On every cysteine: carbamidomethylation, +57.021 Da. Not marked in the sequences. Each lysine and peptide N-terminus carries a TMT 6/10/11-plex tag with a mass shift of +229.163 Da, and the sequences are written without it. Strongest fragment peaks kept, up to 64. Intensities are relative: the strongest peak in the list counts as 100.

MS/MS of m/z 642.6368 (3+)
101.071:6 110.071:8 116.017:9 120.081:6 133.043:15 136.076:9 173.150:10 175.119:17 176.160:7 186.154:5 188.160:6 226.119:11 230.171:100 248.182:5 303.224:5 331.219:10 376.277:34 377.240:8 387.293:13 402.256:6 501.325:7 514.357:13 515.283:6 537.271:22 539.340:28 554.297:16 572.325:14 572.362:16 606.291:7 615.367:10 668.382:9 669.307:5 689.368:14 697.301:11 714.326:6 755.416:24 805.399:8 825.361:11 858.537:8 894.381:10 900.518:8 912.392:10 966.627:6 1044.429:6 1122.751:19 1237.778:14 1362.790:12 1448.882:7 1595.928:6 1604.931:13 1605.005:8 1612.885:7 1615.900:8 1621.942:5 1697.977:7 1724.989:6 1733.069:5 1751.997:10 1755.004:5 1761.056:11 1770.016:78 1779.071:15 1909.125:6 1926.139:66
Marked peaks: 376.277 is y1 +K; 539.340 is y2 +Y; 668.382 is y3 +E; 755.416 is y4 +S; 377.240 is b1 +F; 537.271 is b2 +C; 697.301 is b3 +C; 825.361 is b4 +Q; 912.392 is b5 +S; 894.381 is b5-H2O; 669.307 is a3; 101.071 is imm Q; 120.081 is imm F; 133.043 is imm C(cam); 136.076 is imm Y; 230.171 is tag ion
What it could be:
1) FCCQSCVSEYK (confident, 99%)
Formula: C76[13C]8H130N18[15N]2O25S3; Monoisotopic mass: 1924.8887 Da; Precursor mass error: -0.1 ppm; Share of listed intensity explained: 36%; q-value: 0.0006; Organism: Homo sapiens

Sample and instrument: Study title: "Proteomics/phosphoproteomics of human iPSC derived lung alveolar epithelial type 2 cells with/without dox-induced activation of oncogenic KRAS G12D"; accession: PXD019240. The sample was sourced from Homo sapiens. The sample: strain: iPSC line with NKX2-1 GFP and SFTPC tdTomato reporters; material: iPSC-derived alveolar epithelial type 2 cells; genotype: doxycycline-inducible KRAS G12D in AAVS1; extract: whole proteome; tmt mix: doxycycline vs vehicle. Digestion: trypsin. The peptides were measured on Q Exactive HF-X. Where isotope peaks gave a fragment's charge, it was converted to its singly charged m/z.